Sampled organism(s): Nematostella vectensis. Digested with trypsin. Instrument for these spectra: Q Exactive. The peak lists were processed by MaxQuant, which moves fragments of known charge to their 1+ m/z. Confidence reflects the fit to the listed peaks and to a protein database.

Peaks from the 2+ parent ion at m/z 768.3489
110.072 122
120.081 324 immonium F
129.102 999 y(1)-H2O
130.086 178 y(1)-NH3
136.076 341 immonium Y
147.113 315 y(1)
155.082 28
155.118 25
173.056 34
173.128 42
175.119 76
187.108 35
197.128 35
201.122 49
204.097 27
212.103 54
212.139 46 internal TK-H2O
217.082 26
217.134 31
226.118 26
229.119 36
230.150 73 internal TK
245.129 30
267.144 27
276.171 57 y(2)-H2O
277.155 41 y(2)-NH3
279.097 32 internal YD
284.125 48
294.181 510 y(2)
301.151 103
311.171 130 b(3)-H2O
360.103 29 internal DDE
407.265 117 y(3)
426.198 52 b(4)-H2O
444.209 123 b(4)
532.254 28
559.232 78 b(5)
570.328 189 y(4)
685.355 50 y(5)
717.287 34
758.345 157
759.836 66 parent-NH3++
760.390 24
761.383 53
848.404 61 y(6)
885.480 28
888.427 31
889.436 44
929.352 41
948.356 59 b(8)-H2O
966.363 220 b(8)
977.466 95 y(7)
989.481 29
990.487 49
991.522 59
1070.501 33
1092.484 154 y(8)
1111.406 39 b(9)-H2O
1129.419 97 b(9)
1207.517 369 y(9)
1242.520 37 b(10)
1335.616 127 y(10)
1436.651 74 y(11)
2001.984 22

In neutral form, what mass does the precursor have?
Multiplying (m/z − 1.00728) by 2 gives a neutral mass of 1534.683 Da.

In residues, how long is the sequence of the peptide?
12 amino acid residues.

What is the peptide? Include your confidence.
[Acetyl]-GTKDDEYDYLFK (very strong)

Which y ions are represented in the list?
y1, y2, y3, y4, y5, y6, y7, y8, y9, y10 and y11.